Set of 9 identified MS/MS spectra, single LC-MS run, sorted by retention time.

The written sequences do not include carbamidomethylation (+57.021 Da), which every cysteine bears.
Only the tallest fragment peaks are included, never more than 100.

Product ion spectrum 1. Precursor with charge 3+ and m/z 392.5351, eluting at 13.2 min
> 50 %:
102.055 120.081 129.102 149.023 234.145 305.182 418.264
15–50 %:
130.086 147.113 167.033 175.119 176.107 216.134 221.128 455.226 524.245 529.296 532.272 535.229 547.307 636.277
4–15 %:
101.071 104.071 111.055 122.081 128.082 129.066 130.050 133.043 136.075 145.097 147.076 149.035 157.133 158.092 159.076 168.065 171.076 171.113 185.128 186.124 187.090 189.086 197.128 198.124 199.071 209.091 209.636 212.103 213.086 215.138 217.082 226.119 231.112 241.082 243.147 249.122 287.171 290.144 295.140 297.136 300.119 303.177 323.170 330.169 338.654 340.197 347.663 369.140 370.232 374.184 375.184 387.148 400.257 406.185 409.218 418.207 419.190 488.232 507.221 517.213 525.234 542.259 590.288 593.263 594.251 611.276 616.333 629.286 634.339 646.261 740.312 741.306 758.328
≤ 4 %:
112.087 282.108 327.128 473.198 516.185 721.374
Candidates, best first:
1) KNPDSSELASK | confident, 99%
Assignments:
147.11	y1
234.15	y2
305.18	y3
418.26	y4
209.64	y4 2+
547.31	y5
634.34	y6
721.37	y7
524.25	y10 2+
243.15	b2
340.20	b3
455.23	b4
542.26	b5
629.29	b6
758.33	b7
129.10	y1-H2O
130.09	y1-NH3
216.13	y2-H2O
287.17	y3-H2O
400.26	y4-H2O
529.30	y5-H2O
616.33	y6-H2O
226.12	b2-NH3
323.17	b3-NH3
525.23	b5-NH3
611.28	b6-H2O
740.31	b7-H2O
741.31	b7-NH3
282.11	internal-PDS-H2O
300.12	internal-PDS
327.13	internal-NPD
387.15	internal-PDSS
102.06	imm. E

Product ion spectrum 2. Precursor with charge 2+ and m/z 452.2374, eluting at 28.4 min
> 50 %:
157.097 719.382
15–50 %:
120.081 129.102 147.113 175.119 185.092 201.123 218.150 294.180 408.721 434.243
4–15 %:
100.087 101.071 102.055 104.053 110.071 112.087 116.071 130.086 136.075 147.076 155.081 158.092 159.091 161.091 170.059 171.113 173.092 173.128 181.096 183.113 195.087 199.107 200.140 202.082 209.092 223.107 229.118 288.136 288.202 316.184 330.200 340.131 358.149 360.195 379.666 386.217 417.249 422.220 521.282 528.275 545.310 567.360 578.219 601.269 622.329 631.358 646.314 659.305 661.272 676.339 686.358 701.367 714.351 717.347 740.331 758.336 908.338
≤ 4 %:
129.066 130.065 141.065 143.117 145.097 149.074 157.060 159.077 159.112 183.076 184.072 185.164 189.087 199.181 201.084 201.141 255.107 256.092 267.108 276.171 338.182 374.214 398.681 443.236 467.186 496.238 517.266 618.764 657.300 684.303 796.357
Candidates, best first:
1) SPPTFAQR | confident, 99%
Assignments:
175.12	y1
374.21	y3
521.28	y4
622.33	y5
719.38	y6
360.20	y6 2+
408.72	y7 2+
185.09	b2
158.09	y1-NH3
701.37	y6-H2O
157.10	a2
443.24	precursor-H2O 2+
101.07	imm. Q
112.09	imm. R-NH3
120.08	imm. F

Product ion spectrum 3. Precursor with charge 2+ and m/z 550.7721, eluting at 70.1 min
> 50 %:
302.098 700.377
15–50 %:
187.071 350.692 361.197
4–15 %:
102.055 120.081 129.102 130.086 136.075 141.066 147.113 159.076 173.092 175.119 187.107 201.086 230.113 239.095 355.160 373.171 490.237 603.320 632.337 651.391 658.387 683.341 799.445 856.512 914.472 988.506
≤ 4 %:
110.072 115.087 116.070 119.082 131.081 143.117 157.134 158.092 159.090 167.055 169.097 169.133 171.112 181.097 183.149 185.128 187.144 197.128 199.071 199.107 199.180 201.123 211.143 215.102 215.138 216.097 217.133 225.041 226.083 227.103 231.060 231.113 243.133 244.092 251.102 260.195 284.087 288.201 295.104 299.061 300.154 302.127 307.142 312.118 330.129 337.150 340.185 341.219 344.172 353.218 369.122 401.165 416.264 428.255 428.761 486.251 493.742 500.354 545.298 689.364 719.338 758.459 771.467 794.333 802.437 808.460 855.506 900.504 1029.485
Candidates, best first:
1) ADDVPLEWR | confident, 99%
Assignments:
175.12	y1
361.20	y2
490.24	y3
603.32	y4
700.38	y5
350.69	y5 2+
799.45	y6
914.47	y7
187.07	b2
302.10	b3
401.17	b4
158.09	y1-NH3
344.17	y2-NH3
284.09	b3-H2O
159.08	a2
373.17	a4
169.13	internal-VP-CO
183.15	internal-PL-CO
187.11	internal-DV-CO
197.13	internal-VP
211.14	internal-PL
215.10	internal-DV
215.14	internal-LE-CO
231.06	internal-DD
243.13	internal-LE
340.19	internal-PLE
102.06	imm. E
159.09	imm. W
Likely co-fragmented peptide: AEELLEQLR [z=2] - b2 201.09, y2 288.20, b3 330.13, y3 416.26, y5 658.39, y6 771.47

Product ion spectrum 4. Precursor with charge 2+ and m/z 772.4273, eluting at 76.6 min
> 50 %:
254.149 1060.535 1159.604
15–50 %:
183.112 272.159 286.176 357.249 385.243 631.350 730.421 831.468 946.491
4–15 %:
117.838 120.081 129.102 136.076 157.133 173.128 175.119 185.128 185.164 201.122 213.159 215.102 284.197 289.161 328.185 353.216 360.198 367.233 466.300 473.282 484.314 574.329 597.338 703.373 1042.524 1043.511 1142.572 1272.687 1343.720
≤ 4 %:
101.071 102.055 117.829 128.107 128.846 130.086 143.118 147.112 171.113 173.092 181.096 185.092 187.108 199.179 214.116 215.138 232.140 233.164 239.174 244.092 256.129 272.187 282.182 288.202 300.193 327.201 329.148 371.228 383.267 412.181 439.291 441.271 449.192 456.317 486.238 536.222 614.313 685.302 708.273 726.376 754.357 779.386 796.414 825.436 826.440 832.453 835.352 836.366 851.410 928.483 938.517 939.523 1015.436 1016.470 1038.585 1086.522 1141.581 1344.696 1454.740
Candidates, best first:
1) VTALVNDTVGTLAGGR | confident, 99%
Assignments:
175.12	y1
232.14	y2
289.16	y3
360.20	y4
473.28	y5
574.33	y6
631.35	y7
730.42	y8
831.47	y9
946.49	y10
1060.54	y11
1159.60	y12
1272.69	y13
1343.72	y14
201.12	b2
272.16	b3
385.24	b4
484.31	b5
928.48	y10-H2O
1042.52	y11-H2O
1043.51	y11-NH3
1142.57	y12-NH3
183.11	b2-H2O
254.15	b3-H2O
367.23	b4-H2O
466.30	b5-H2O
796.41	b8-H2O
173.13	a2
357.25	a4
456.32	a5
157.13	internal-AL-CO
173.09	internal-TA
185.13	internal-AL
185.16	internal-LV-CO
213.16	internal-LV
214.12	internal-VN
215.14	internal-TL
284.20	internal-ALV
286.18	internal-TAL
327.20	internal-LVN
371.23	internal-VGTL

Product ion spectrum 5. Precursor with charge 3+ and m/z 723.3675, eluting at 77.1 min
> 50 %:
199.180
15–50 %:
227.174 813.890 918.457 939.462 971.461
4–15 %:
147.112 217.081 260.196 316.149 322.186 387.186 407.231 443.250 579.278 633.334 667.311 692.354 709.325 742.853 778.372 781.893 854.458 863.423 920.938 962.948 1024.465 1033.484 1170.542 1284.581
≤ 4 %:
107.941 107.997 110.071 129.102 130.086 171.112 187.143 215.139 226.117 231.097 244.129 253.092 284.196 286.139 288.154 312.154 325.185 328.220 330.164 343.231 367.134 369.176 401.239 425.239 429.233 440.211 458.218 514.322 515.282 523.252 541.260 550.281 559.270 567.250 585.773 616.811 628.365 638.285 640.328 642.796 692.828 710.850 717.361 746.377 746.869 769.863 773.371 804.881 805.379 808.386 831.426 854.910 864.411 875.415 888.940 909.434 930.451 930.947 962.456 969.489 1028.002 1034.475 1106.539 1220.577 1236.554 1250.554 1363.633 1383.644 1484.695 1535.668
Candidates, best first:
1) LITDVAATVNHDPEIGDM[Oxidation]LK | confident, 99%
Assignments:
147.11	y1
260.20	y2
407.23	y3
579.28	y5
918.46	y8
1033.48	y9
1170.54	y10
585.77	y10 2+
1284.58	y11
642.80	y11 2+
1383.64	y12
1484.70	y13
742.85	y13 2+
778.37	y14 2+
813.89	y15 2+
863.42	y16 2+
920.94	y17 2+
971.46	y18 2+
1028.00	y19 2+
227.17	b2
328.22	b3
443.25	b4
129.10	y1-H2O
130.09	y1-NH3
343.23	y3-CH4SO
515.28	y5-CH4SO
628.37	y6-CH4SO
854.46	y8-CH4SO
969.49	y9-CH4SO
1106.54	y10-CH4SO
710.85	y13-CH4SO 2+
746.38	y14-CH4SO 2+
769.86	y14-NH3 2+
781.89	y15-CH4SO 2+
804.88	y15-H2O 2+
805.38	y15-NH3 2+
831.43	y16-CH4SO 2+
854.91	y16-NH3 2+
888.94	y17-CH4SO 2+
939.46	y18-CH4SO 2+
962.46	y18-H2O 2+
962.95	y18-NH3 2+
425.24	b4-H2O
616.81	b12-H2O 2+
199.18	a2
717.36	precursor-H2O 3+
171.11	internal-VA
187.14	internal-IT-CO
215.14	internal-IT
217.08	internal-TD
226.12	internal-AAT-H2O
244.13	internal-AAT
253.09	internal-HD
286.14	internal-DVA
312.15	internal-ITD-H2O
316.15	internal-TDV
330.16	internal-ITD
367.13	internal-NHD
387.19	internal-TDVA
429.23	internal-ITDV
110.07	imm. H

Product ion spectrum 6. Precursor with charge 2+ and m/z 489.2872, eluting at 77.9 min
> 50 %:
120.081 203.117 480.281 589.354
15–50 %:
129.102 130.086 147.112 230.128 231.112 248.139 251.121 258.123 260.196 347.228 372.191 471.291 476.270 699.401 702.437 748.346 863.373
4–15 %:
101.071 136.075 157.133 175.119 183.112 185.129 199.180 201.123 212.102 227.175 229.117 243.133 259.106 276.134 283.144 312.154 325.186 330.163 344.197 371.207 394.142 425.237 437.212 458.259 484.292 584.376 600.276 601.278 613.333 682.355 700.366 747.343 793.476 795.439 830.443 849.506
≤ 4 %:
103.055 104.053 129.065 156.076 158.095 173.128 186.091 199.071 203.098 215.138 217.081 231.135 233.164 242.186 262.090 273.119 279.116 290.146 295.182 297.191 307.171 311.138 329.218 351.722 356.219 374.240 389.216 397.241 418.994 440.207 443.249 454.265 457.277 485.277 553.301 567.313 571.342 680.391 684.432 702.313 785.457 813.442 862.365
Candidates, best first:
1) QFLLESLK | confident, 99%
Assignments:
147.11	y1
260.20	y2
347.23	y3
476.27	y4
589.35	y5
295.18	y5 2+
702.44	y6
351.72	y6 2+
849.51	y7
276.13	b2
389.22	b3
129.10	y1-H2O
130.09	y1-NH3
242.19	y2-H2O
329.22	y3-H2O
458.26	y4-H2O
230.13	y4-NH3 2+
571.34	y5-H2O
684.43	y6-H2O
258.12	b2-H2O
259.11	b2-NH3
371.21	b3-H2O
372.19	b3-NH3
484.29	b4-H2O
485.28	b4-NH3
613.33	b5-H2O
700.37	b6-H2O
813.44	b7-H2O
101.07	a1
248.14	a2
480.28	precursor-H2O 2+
173.13	internal-SL-CO
183.11	internal-SL-H2O
199.07	internal-ES-H2O
199.18	internal-LL-CO
201.12	internal-SL
215.14	internal-LE-CO
217.08	internal-ES
227.18	internal-LL
243.13	internal-LE
312.15	internal-LES-H2O
330.16	internal-LES
356.22	internal-LLE
374.24	internal-FLL
443.25	internal-LLES
120.08	imm. F
Likely co-fragmented peptide: LDFYFDR [z=2] - y1 175.12, b2 229.12, y2 290.15, y3 437.21, y4 600.28, y5 747.34, y6 862.37

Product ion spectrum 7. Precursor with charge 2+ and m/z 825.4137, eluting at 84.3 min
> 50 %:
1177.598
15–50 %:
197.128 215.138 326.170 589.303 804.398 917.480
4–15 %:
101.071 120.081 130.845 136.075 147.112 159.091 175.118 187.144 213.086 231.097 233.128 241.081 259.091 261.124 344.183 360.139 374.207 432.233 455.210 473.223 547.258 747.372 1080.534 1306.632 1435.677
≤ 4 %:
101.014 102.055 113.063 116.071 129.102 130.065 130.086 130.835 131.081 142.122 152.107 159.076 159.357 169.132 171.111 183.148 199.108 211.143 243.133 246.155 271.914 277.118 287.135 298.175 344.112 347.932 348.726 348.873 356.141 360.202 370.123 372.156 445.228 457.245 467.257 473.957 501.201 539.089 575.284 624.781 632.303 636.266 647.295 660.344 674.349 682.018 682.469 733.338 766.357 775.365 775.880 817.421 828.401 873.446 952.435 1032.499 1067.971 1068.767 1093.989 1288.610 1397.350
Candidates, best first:
1) LTEEPYLGSIDWAR | confident, 99%
Assignments:
175.12	y1
246.16	y2
432.23	y3
547.26	y4
660.34	y5
747.37	y6
804.40	y7
917.48	y8
1080.53	y9
1177.60	y10
589.30	y10 2+
1306.63	y11
1435.68	y12
215.14	b2
344.18	b3
473.22	b4
733.34	b6
1288.61	y11-H2O
197.13	b2-H2O
326.17	b3-H2O
455.21	b4-H2O
828.40	b7-H2O
187.14	a2
445.23	a4
171.11	internal-LG
213.09	internal-TE-H2O
231.10	internal-TE
233.13	internal-PY-CO
241.08	internal-EE-H2O
259.09	internal-EE
261.12	internal-PY
356.14	internal-EEP
360.14	internal-TEE
374.21	internal-PYL
102.06	imm. E
136.08	imm. Y
159.09	imm. W

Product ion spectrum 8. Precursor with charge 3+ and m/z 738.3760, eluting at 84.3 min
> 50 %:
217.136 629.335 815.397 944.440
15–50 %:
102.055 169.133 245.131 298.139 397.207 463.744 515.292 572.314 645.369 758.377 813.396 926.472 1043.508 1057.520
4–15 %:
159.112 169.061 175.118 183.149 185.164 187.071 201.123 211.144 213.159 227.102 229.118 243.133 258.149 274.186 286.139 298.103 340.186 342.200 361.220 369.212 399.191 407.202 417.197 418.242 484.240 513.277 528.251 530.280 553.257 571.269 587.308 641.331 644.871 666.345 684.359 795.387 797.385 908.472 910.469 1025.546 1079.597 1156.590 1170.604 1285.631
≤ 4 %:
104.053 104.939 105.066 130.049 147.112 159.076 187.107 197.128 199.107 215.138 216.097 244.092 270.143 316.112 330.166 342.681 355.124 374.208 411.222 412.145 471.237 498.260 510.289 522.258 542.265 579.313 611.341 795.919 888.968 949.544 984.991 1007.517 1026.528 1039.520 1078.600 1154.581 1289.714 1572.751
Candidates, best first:
1) IMPEAVSSIEIVEGEGGPGSVR | confident, 99%
Assignments:
175.12	y1
274.19	y2
361.22	y3
418.24	y4
515.29	y5
258.15	y5 2+
572.31	y6
629.34	y7
758.38	y8
944.44	y10
1043.51	y11
522.26	y11 2+
1156.59	y12
1285.63	y13
984.99	y20 2+
245.13	b2
542.27	b5
641.33	b6
815.40	b8
1057.52	b10
1170.60	b11
498.26	y5-NH3
797.39	b8-H2O
910.47	b9-H2O
217.14	a2
159.08	internal-EG-CO
159.11	internal-VS-CO
169.06	internal-EG-H2O
185.16	internal-IV-CO
187.07	internal-EG
187.11	internal-VS
199.11	internal-PE-CO
201.12	internal-SI
213.16	internal-IV
215.14	internal-IE-CO
227.10	internal-PE
229.12	internal-VE
243.13	internal-IE
244.09	internal-GEG
286.14	internal-VEG
298.10	internal-EGE-H2O
298.14	internal-PEA
316.11	internal-EGE
330.17	internal-SIE
342.20	internal-EIV
397.21	internal-PEAV
417.20	internal-SSIE
484.24	internal-PEAVS
571.27	internal-PEAVSS
102.06	imm. E
104.05	imm. M

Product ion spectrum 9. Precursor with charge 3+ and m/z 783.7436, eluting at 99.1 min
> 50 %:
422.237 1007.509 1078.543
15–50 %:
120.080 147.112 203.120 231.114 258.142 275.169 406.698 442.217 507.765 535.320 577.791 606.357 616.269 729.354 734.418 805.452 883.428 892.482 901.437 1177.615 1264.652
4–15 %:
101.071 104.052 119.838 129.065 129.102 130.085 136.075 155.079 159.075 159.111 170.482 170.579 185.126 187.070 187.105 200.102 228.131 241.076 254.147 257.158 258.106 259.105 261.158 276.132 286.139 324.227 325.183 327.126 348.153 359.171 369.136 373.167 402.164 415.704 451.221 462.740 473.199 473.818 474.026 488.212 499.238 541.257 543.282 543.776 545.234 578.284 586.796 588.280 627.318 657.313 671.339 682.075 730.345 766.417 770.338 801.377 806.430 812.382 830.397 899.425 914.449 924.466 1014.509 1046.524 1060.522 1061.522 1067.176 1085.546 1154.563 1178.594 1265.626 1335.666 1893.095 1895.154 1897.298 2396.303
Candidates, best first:
1) MVQEGALTALASVADSAQALFQK | confident, 99%
Assignments:
147.11	y1
275.17	y2
422.24	y3
535.32	y4
606.36	y5
734.42	y6
805.45	y7
892.48	y8
1007.51	y9
1078.54	y10
1177.62	y11
1264.65	y12
1335.67	y13
231.11	b2
359.17	b3
488.21	b4
545.23	b5
616.27	b6
729.35	b7
830.40	b8
901.44	b9
1085.55	b11
129.10	y1-H2O
130.09	y1-NH3
257.16	y2-H2O
258.14	y2-NH3
1060.52	y10-H2O
1061.52	y10-NH3
812.38	b8-H2O
883.43	b9-H2O
203.12	a2
588.28	a6
129.07	internal-GA
159.08	internal-AS
159.11	internal-SV-CO
185.13	internal-AL
187.07	internal-EG
187.11	internal-SV
200.10	internal-AQ
228.13	internal-VQ
258.11	internal-QE
261.16	internal-LF
276.13	internal-FQ
286.14	internal-VAD
373.17	internal-SVAD
101.07	imm. Q
104.05	imm. M
120.08	imm. F

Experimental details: Sample organism: Marchantia polymorpha. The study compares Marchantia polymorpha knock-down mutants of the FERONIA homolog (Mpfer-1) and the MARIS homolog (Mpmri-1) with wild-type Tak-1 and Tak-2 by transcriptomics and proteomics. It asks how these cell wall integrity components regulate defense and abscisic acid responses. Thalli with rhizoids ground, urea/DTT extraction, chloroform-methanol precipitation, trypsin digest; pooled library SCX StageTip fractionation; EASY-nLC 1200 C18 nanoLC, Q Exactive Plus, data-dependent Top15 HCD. Sample conditions: run type: fraction series; material: thallus with rhizoids; pooled conditions: Tak-1, Tak-2, Mpfer-1, Mpmri-1; extract: strong cation exchange fractionation; fraction: SCX fraction 6. Protease for the digest: trypsin. Which instrument and fragmentation? Q Exactive Plus and HCD.